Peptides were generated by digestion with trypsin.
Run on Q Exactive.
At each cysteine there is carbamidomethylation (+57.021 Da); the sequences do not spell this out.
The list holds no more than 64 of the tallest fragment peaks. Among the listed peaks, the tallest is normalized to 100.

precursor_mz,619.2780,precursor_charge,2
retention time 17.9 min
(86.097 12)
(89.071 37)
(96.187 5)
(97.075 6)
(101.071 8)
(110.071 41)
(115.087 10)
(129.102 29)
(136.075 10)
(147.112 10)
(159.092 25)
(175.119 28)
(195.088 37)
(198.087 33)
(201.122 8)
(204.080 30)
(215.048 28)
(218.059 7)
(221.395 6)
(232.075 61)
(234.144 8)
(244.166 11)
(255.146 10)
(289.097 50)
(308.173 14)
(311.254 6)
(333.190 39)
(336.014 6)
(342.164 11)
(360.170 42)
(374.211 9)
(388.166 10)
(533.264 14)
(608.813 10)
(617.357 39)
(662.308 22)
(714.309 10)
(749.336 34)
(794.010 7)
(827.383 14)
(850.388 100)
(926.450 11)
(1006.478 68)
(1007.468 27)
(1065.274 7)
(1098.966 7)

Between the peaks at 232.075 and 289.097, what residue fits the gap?
With a residue mass of 57.021, glycine (G) matches the gap of 57.022.

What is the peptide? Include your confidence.
ACGVTSEGETAR (0.99)

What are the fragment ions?
mz,ion
175.119,y1 +R
533.264,y5
662.308,y6 +E
749.336,y7 +S
850.388,y8 +T
1006.478,y10 +GV
232.075,b2 +AC
289.097,b3 +G
388.166,b4 +V
204.080,a2
360.170,a4
201.122,internal VT
218.059,internal CG

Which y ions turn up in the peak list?
y1, y5, y6, y7, y8 and y10.

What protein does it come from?
Guanosine nucleotide diphosphate dissociation inhibitor (GSMUA_165640.1, A0A8D7AAV6, Musa acuminata), residues 267 to 278; it is shared, with other genes numbering 4.